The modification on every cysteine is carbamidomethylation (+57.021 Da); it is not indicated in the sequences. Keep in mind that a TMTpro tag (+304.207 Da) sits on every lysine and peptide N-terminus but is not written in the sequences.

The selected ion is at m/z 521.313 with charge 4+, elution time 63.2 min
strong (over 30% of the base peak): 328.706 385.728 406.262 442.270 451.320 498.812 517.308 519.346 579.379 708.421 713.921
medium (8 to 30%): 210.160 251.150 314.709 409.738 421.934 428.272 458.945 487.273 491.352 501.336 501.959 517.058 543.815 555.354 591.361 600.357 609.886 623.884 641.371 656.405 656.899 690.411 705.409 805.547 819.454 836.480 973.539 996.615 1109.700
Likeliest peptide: TLHNLLLHQEGAK
ID confidence: secure, 99%
Chemical formula: C81[13C]14H158N22[15N]4O25; Calculated mass: 2081.2243 Da; Share of listed intensity explained: 90%; Bond coverage: 11 of 12; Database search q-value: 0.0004; Observed mass: 2081.223 Da; Stretches of unproven order: G11-A12
Marked peaks: 451.32 -> y(1) +K, 579.38 -> y(3) +GA, 708.42 -> y(4) +E, 836.48 -> y(5) +Q, 973.54 -> y(6) +H, 487.27 -> y(6)²⁺, 543.82 -> y(7)²⁺ +L, 600.36 -> y(8)²⁺ +L, 656.90 -> y(9)²⁺ +L, 713.92 -> y(10)²⁺ +N, 406.26 -> b(1) +T, 519.35 -> b(2) +L, 656.41 -> b(3) +H, 328.71 -> b(3)²⁺, 385.73 -> b(4)²⁺ +N, 442.27 -> b(5)²⁺ +L, 996.62 -> b(6) +L, 498.81 -> b(6)²⁺, 1109.70 -> b(7) +L, 555.35 -> b(7)²⁺, 623.88 -> b(8)²⁺ +H, 458.95 -> b(9)³⁺ +Q, 501.96 -> b(10)³⁺ +E, 690.41 -> y(4)-H2O, 819.45 -> y(5)-NH3, 409.74 -> y(5)-H2O²⁺, 705.41 -> y(10)-NH3²⁺, 501.34 -> b(2)-H2O, 491.35 -> a(2), 517.06 -> prec-NH3⁴⁺, 251.15 -> int. LH, 517.31 -> prec-NH3⁴⁺ isotope

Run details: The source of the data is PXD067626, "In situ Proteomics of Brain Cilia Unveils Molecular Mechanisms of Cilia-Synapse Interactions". The origin of the sample is Mus musculus. Sample conditions: extract: streptavidin-enriched biotinylated proteins; fraction: fraction 9. The peptides come from proteins digested with trypsin. Fragmented using HCD.